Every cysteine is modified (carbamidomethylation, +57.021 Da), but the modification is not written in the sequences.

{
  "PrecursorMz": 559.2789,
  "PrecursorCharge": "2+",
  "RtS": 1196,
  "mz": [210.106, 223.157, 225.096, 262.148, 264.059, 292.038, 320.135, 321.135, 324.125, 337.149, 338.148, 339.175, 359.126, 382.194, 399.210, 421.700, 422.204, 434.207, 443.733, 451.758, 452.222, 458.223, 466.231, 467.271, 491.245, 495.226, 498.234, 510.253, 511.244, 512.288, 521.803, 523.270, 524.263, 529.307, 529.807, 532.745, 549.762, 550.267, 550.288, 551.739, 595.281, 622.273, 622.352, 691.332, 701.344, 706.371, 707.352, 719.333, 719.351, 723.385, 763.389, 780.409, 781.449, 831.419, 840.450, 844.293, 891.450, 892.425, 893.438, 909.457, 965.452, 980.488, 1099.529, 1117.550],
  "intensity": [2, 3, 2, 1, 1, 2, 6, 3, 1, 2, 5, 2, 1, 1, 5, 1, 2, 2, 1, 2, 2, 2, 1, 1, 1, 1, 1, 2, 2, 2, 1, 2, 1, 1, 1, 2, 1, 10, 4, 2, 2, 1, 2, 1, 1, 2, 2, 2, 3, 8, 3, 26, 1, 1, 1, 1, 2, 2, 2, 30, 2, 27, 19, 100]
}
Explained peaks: [(262.148, "y2+"), (399.210, "y3+"), (512.288, "y4+"), (723.385, "y6+"), (780.409, "y7+"), (909.457, "y8+"), (980.488, "y9+"), (338.148, "b3+"), (719.351, "b7+"), (706.371, "y6-NH3+"), (763.389, "y7-NH3+"), (382.194, "y7-NH3++"), (891.450, "y8-H2O+"), (892.425, "y8-NH3+"), (320.135, "b3-H2O+"), (701.344, "b7-H2O+"), (550.267, "precursor-H2O++"), (1117.550, "precursor+"), (225.096, "int(HS)"), (452.222, "int(NLHS)")]
Candidate sequences:
#1 HAEGPNLHSR - 0.99
Mods: none; Molecular formula: C46H72N18O15; Precursor mass error: +0.7 ppm; Matched intensity: 72%; Bond coverage: 7 of 9; From protein: AMP nucleosidase (amn, A0A0H3C461); Taxon: Caulobacter vibrioides; Termini: one end was not made by the enzyme

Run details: Source species: Caulobacter vibrioides NA1000. Recorded for this sample: strain: NA1000; material: whole cells. Enzyme: trypsin. Instrument | timsTOF Pro.